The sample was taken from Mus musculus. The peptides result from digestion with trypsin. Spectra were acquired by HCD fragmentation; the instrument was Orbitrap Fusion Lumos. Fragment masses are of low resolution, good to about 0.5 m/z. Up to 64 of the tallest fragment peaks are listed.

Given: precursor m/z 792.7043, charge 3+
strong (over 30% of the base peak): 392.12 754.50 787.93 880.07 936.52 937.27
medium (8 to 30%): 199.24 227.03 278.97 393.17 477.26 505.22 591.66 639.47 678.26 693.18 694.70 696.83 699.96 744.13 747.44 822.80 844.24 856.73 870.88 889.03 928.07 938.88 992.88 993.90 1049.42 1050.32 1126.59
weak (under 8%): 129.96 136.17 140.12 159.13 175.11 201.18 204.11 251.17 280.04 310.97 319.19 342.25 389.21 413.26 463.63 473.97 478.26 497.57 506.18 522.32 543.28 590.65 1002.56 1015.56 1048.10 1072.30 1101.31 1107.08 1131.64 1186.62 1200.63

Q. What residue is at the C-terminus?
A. K, lysine.

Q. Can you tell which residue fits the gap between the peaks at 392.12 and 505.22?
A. Gap: 113.10 | Match: leucine or isoleucine (L/I) | Residue mass: 113.08

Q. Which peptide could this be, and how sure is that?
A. YDLILDEQGEDSKSSHSHTSK (confidence 99%)

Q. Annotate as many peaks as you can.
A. 936.52 -> y17^2 | 880.07 -> y16^2 | 392.12 -> b3 | 744.13 -> b20^3 | 992.88 -> y18^2 | 278.97 -> b2 | 870.88 -> y16-H2O^2 | 505.22 -> b4 | 822.80 -> y15^2 | 477.26 -> a4 | 678.26 -> y6-H2O | 1049.42 -> y19^2 | 844.24 -> b7-H2O | 393.17 -> b3+i | 251.17 -> a2 | 543.28 -> y10^2 | 129.96 -> y1-NH3 | 1200.63 -> y11

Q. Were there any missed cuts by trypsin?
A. Uncut after K13; total 1.

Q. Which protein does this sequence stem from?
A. Peptidyl-prolyl cis-trans isomerase-like 4 (Ppil4, Q9CXG3), residues 363 to 383.

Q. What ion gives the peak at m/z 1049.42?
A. m/z 1049.42 represents y19^2, namely the last 19 residues (LILDEQGEDSKSSHSHTSK), charge 2+.

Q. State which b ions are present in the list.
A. b2, b3, b4 and b20.